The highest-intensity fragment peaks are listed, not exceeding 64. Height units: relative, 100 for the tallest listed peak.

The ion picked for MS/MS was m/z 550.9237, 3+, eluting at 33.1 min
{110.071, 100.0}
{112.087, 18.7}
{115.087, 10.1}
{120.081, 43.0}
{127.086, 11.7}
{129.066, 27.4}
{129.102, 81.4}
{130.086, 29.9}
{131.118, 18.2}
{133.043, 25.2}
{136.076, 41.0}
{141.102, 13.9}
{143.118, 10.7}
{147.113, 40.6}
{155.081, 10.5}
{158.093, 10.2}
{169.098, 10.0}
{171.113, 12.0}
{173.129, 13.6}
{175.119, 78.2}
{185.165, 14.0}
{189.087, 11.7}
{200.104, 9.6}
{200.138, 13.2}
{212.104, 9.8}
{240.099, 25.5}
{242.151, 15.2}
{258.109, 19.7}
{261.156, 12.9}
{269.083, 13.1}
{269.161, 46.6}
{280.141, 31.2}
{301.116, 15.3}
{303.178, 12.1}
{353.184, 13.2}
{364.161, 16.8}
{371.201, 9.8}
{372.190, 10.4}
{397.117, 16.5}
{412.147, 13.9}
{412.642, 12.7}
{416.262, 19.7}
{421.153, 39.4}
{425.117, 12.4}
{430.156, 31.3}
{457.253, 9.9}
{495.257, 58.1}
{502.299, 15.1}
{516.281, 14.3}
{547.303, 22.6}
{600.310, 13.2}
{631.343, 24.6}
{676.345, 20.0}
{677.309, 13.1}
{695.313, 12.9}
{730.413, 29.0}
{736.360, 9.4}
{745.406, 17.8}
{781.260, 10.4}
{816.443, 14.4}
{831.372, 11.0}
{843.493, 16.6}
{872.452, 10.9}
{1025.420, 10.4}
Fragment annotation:
269.16,y2 +HL
495.26,y4 +PE
280.14,b3 +AAH
695.31,b8
677.31,b8-H2O
1025.42,b11-H2O
115.09,a2
364.16,int(PEH)
110.07,immonium H
133.04,immonium C(cam)
Ranked matches: {"AAHPSSGSC(cam)TSIPEHL": "fairly high, 90%"}
Modifications: carbamidomethylation on C9
Calculated mass: 1649.7468 Da
Precursor mass error: +1.5 ppm
Share of listed intensity explained: 23%
Bond coverage: 4 of 15
Organism: Oryctolagus cuniculus
Neutral mass: 1649.749 Da

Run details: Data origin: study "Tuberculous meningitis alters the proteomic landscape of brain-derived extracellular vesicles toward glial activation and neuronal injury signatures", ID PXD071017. Sample: Oryctolagus cuniculus. Sample conditions: material: brain-derived extracellular vesicles. Digestion: trypsin. Acquired on Orbitrap Exploris 240.